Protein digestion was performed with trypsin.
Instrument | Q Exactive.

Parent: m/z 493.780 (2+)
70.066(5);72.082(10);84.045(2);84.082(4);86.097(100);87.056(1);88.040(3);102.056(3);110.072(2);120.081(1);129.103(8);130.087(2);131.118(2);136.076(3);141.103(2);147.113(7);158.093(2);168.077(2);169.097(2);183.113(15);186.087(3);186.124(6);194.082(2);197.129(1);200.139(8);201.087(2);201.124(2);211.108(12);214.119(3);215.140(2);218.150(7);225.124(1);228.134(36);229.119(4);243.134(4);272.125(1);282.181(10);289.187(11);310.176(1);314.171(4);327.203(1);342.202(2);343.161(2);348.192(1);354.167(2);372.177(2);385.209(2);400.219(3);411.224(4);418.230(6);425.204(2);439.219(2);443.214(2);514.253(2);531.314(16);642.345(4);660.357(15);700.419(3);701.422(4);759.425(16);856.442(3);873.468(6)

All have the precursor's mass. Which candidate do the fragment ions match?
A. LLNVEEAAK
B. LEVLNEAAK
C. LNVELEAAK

LNVELEAAK, labeled C. The b and y ion matches total 5 for A, 7 for B and 10 for C.

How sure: confident
Identified fragments: 147.113 (y1) | 218.150 (y2) | 289.187 (y3) | 418.230 (y4) | 531.314 (y5) | 660.357 (y6) | 759.425 (y7) | 873.468 (y8) | 228.134 (b2) | 327.203 (b3) | 129.103 (y1-H2O) | 130.087 (y1-NH3) | 201.124 (y2-NH3) | 400.219 (y4-H2O) | 642.345 (y6-H2O) | 856.442 (y8-NH3) | 211.108 (b2-NH3) | 310.176 (b3-NH3) | 439.219 (b4-NH3) | 200.139 (a2) | 186.124 (internal NV-CO) | 201.087 (internal EA) | 214.119 (internal NV) | 215.140 (internal EL-CO) | 225.124 (internal EL-H2O) | 229.119 (internal VE) | 243.134 (internal EL) | 272.125 (internal EAA) | 314.171 (internal LEA) | 342.202 (internal VEL) | 343.161 (internal NVE) | 354.167 (internal ELE-H2O) | 372.177 (internal ELE) | 385.209 (internal LEAA) | 443.214 (internal ELEA) | 72.082 (Imm-V) | 84.045 (Imm-E-H2O) | 84.082 (Imm-K-NH3) | 86.097 (Imm-L/I) | 87.056 (Imm-N) | 102.056 (Imm-E)